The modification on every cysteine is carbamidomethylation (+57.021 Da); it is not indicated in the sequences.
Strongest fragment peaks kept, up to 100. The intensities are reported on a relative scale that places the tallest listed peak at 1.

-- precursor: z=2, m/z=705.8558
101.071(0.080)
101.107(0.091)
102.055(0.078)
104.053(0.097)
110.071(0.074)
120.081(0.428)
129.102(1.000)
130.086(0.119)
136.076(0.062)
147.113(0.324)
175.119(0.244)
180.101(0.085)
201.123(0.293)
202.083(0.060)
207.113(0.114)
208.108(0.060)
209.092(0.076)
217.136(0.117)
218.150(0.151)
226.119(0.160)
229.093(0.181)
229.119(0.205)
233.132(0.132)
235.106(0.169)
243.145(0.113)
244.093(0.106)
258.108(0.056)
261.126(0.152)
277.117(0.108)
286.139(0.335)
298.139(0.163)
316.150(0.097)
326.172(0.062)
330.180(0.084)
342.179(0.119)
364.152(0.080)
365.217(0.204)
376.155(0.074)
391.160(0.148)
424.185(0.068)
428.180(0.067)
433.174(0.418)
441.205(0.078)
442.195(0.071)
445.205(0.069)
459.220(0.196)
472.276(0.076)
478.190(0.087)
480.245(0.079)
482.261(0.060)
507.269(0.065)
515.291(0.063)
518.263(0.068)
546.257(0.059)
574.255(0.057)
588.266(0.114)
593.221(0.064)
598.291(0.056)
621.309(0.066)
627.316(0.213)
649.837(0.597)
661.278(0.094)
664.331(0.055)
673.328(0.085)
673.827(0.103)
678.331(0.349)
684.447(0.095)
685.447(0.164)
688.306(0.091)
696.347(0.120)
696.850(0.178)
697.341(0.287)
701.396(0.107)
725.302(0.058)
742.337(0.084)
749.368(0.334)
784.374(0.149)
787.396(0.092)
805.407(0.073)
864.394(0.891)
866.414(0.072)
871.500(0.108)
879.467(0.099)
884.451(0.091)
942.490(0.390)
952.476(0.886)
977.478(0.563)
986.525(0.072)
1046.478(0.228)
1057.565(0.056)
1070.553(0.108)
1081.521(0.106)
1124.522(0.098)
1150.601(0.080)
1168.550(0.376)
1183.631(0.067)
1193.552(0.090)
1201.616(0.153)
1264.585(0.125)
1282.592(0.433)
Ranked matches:
1. KNSEPLDFDFAK: 0.90
Mass error: +10.2 ppm
Neutral mass: 1409.697 Da
Annotation: 101.107 (a1), 102.055 (immonium E), 120.081 (immonium F), 129.102 (y1-H2O), 130.086 (y1-NH3), 147.113 (y1), 201.123 (y2-NH3), 218.150 (y2), 226.119 (b2-NH3), 243.145 (b2), 326.172 (b6-H2O²⁺), 330.180 (b3), 365.217 (y3), 428.180 (int. NSEP), 441.205 (b4-H2O), 442.195 (b4-NH3), 459.220 (b4), 480.245 (y4), 588.266 (b10-H2O²⁺), 627.316 (y5), 696.850 (precursor-H2O²⁺), 697.341 (precursor-NH3²⁺), 742.337 (y6), 784.374 (b7), 952.476 (y8), 1046.478 (b9), 1081.521 (y9), 1168.550 (y10), 1193.552 (b10), 1264.585 (b11), 1282.592 (y11)
Probably co-isolated: GDIM[Oxidation]IDAGNANFR [z=2] - 175.119 (y1), 286.139 (b3), 433.174 (b4), 507.269 (y4), 546.257 (b5), 621.309 (y5), 678.331 (y6), 749.368 (y7), 864.394 (y8), 977.478 (y9), 1124.522 (y10)

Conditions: The protein sample was treated with trypsin for digestion. Instrument: Orbitrap Exploris 480 (fragmentation by HCD).